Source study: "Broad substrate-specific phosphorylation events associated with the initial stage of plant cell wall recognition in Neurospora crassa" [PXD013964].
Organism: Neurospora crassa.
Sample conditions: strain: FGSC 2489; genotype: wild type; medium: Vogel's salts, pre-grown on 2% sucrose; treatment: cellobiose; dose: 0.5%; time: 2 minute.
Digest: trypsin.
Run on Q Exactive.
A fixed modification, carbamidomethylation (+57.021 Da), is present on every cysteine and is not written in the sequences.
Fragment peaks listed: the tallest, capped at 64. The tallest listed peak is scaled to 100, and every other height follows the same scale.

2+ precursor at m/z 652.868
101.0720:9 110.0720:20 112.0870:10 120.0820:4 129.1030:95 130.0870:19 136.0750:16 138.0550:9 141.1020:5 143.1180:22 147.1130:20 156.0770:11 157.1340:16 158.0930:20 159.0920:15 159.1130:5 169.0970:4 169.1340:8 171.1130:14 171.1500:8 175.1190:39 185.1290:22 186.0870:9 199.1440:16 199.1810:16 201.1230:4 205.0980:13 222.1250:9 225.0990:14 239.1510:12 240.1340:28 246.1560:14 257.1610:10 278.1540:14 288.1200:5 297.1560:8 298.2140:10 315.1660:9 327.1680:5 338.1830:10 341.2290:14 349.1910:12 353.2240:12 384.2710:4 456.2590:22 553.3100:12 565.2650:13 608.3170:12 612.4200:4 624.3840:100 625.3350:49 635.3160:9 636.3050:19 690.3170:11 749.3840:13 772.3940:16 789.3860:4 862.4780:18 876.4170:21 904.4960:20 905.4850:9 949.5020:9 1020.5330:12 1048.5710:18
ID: KQSVILASEAMK, probability 99%
Molecular formula: C56H101N15O18S
Backbone bonds with an ion: 8 of 11
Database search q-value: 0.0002
Protein's organism: Neurospora crassa
Neutral mass: 1303.721 Da
Ions assigned: 101.0720: immonium Q, 129.1030: y1-H2O, 130.0870: y1-NH3, 147.1130: y1, 239.1510: b2-H2O, 240.1340: b2-NH3, 257.1610: b2, 278.1540: y2, 327.1680: b3-NH3, 349.1910: y3, 565.2650: y5, 636.3050: y6, 749.3840: y7, 862.4780: y8, 1048.5710: y10